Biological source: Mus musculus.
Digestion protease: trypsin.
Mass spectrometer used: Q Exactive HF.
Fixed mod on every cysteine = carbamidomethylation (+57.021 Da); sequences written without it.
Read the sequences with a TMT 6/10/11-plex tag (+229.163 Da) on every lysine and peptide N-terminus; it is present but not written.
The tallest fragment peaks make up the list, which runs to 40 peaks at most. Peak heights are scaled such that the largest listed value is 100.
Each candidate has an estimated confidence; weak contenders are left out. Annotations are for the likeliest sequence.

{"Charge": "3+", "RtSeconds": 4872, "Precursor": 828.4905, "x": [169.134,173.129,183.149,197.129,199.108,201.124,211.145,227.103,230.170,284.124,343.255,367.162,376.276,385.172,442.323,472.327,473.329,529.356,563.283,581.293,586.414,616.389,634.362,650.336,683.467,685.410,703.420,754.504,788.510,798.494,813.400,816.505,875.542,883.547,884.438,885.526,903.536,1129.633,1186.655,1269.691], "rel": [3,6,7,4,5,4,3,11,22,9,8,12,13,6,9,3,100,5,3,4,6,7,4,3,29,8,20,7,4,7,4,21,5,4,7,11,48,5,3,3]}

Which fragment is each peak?
376.276 → y1 +K
473.329 → y2 +P
586.414 → y3 +L
683.467 → y4 +P
754.504 → y5 +A
883.547 → y6 +E
343.255 → b1 +L
442.323 → b2 +V
529.356 → b3 +S
616.389 → b4 +S
703.420 → b5 +S
816.505 → b6 +L
903.536 → b7 +S
1129.633 → b9 +PE
1186.655 → b10 +G
685.410 → b5-H2O
798.494 → b6-H2O
885.526 → b7-H2O
1269.691 → b11-H2O
788.510 → a6
875.542 → a7
173.129 → internal SL-CO
183.149 → internal PL-CO
199.108 → internal PE-CO
201.124 → internal SL
211.145 → internal PL
227.103 → internal PE
284.124 → internal PEG
385.172 → internal PEGT
230.170 → tag ion

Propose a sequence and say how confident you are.
LVSSSLSPEGTLTVEAPLPK [near certain]

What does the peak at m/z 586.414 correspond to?
m/z 586.414 is identified as y3, representing the last 3 residues (LPK), charge 1+.

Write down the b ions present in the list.
b1, b2, b3, b4, b5, b6, b7, b9 and b10.